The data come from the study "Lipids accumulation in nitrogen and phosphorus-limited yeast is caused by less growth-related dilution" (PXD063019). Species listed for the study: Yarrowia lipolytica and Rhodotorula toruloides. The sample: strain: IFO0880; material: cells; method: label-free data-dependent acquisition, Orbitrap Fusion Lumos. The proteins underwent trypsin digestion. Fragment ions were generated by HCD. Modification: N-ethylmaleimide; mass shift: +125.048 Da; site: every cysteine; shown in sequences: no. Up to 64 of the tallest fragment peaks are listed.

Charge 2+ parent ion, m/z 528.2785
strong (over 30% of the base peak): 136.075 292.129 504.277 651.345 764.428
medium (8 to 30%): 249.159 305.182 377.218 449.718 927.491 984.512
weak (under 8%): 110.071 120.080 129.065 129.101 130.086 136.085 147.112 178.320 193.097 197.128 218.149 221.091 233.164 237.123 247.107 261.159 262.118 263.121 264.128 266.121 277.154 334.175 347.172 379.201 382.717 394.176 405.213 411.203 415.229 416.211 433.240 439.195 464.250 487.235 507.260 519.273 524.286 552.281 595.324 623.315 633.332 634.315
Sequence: AGYLFAQSAK 99%
Modified residues: none
Monoisotopic mass: 1054.5447 Da
Cleavages seen: 9 of 9
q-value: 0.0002
Measured neutral mass: 1054.542 Da
Order not shown by the fragments: none
Fragment annotation: imm F 120.08 | b(2) 129.07 | y(1)-H2O 129.10 | y(1)-NH3 130.09 | imm Y 136.08 | y(1) 147.11 | internal-GY-CO 193.10 | y(2) 218.15 | internal-GY 221.09 | internal-LF-CO 233.16 | internal-YL-CO 249.16 | internal-LF 261.16 | internal-YL 277.15 | b(3) 292.13 | y(3) 305.18 | internal-GYL 334.18 | internal-FAQ 347.17 | a(4) 377.22 | y(7) 2+ 382.72 | b(4) 405.21 | y(4)-H2O 415.23 | y(4)-NH3 416.21 | y(4) 433.24 | y(8) 2+ 464.25 | y(5) 504.28 | p-H2O 2+ 519.27 | a(5) 524.29 | b(5) 552.28 | a(6) 595.32 | b(6) 623.32 | y(6)-H2O 633.33 | y(6)-NH3 634.32 | y(6) 651.35 | y(7) 764.43 | y(8) 927.49 | y(9) 984.51